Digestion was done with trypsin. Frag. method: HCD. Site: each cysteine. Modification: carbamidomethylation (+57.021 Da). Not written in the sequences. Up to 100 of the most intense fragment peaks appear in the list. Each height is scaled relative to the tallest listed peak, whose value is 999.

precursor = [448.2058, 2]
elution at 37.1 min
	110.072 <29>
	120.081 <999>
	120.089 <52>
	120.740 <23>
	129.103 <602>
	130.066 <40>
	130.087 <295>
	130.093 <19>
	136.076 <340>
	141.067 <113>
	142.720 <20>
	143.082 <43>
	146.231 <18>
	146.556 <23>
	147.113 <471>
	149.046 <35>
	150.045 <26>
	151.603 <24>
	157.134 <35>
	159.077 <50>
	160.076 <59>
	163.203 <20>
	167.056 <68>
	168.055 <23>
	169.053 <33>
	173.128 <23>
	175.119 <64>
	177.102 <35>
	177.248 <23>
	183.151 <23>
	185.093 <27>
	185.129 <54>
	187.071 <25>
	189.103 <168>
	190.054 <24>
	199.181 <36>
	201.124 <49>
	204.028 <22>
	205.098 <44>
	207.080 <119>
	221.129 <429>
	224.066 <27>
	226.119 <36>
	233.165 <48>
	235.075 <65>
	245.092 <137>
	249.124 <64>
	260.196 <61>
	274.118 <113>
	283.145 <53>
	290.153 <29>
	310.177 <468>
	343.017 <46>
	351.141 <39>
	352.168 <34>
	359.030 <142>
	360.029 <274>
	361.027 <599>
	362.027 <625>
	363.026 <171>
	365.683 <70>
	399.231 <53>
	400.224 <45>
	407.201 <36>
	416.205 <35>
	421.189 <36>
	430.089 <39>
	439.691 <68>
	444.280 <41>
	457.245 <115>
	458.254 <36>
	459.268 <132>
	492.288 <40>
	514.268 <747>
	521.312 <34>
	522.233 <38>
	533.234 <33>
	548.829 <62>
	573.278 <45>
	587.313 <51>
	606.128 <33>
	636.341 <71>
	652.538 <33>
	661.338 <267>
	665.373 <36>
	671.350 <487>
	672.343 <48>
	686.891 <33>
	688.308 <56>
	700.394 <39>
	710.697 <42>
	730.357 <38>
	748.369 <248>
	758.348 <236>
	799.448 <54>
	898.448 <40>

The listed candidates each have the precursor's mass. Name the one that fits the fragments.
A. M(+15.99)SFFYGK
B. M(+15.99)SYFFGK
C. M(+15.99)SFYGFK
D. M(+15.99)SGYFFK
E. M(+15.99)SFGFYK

M(+15.99)SFGFYK, choice E.

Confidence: 99%
Annotated peaks: 120.08 -> immonium F, 129.10 -> y1-H2O, 130.09 -> y1-NH3, 136.08 -> immonium Y, 147.11 -> y1, 207.08 -> a2, 235.08 -> b2, 249.12 -> y4-NH3++, 310.18 -> y2, 352.17 -> internal FGF, 365.68 -> y6-H2O++, 416.21 -> parent-CH4SO++, 439.69 -> parent-NH3++, 457.25 -> y3, 514.27 -> y4, 522.23 -> b5-CH4SO, 661.34 -> y5, 730.36 -> y6-H2O, 748.37 -> y6